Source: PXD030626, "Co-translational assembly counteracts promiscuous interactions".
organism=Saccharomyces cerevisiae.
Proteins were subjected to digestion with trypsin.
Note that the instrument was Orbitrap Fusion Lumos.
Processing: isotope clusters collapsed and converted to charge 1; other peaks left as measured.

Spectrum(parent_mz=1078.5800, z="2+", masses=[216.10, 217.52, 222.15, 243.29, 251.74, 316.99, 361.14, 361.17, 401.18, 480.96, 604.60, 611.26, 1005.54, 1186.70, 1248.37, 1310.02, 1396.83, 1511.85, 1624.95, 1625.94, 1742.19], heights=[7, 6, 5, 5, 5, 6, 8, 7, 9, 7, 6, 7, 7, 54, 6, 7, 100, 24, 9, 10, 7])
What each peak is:
- 1186.70: y10
- 1396.83: y12
- 1511.85: y13
- 1624.95: y14
- 216.10: b2
- 401.18: b4
Best match: NTANMIDPLPLSVVQQFIR
Probability correct: 90%
Modified residues: none
Calculated mass: 2155.1460 Da
Share of listed intensity explained: 67%
Cleavages seen: 6 of 18
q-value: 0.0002
Protein: Ribosome biogenesis ATPase RIX7 (RIX7, Q07844)
Measured neutral mass: 2155.145 Da